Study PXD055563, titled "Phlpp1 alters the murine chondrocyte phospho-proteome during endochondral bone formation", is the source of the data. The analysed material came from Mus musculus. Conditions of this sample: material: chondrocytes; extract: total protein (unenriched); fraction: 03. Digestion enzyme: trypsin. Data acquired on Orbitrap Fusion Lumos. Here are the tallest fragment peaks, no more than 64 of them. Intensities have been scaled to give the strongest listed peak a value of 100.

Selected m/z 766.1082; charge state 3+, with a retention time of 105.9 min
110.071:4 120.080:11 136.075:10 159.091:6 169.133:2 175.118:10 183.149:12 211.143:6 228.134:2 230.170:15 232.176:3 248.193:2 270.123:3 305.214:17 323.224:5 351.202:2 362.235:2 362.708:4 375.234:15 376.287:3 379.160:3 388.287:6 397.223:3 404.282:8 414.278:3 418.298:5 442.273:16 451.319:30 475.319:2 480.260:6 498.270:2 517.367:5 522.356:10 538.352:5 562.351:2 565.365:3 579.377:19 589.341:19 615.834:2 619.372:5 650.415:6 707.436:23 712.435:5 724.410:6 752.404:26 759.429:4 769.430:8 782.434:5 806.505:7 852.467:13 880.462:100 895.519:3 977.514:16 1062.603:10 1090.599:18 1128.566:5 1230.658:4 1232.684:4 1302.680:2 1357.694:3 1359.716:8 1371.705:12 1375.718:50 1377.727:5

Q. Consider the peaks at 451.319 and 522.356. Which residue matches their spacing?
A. The distance between the peaks is 71.037, which fits the residue mass of alanine (A), 71.037.

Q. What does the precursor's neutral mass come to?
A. 2295.303 Da, where the mass equals 3 times (m/z − 1.00728).

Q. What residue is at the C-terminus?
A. Lysine, symbol K.

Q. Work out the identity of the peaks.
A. [(451.319, "y1 +K(tmtpro)"), (522.356, "y2 +A"), (579.377, "y3 +G"), (650.415, "y4 +A"), (707.436, "y5 +G"), (806.505, "y6 +V"), (442.273, "b1 +(tmtpro)-H"), (589.341, "b2 +F"), (752.404, "b3 +Y"), (880.462, "b4 +Q"), (977.514, "b5 +P"), (1090.599, "b6 +I"), (1377.727, "b8 +WT"), (562.351, "y3-NH3"), (480.260, "b5-H2O 2+"), (1359.716, "b8-H2O"), (414.278, "a1"), (724.410, "a3"), (852.467, "a4"), (1062.603, "a6"), (183.149, "PI-CO internal"), (211.143, "PI internal"), (228.134, "VGA internal"), (397.223, "PIW internal"), (498.270, "PIWT internal"), (110.071, "immonium H"), (120.080, "immonium F"), (136.075, "immonium Y"), (159.091, "immonium W"), (305.214, "tag ion")]

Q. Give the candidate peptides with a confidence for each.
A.
1. (tmtpro)-HFYQPIWTLVGAGAK(tmtpro) [0.99]
Likely co-fragmented peptide: (tmtpro)-VTNYIFDSLR, 2+, precursor 766.43. Ions: y1 175.118, y3 375.234, b3 619.372, b4 782.434, b5 895.519, y9 1128.566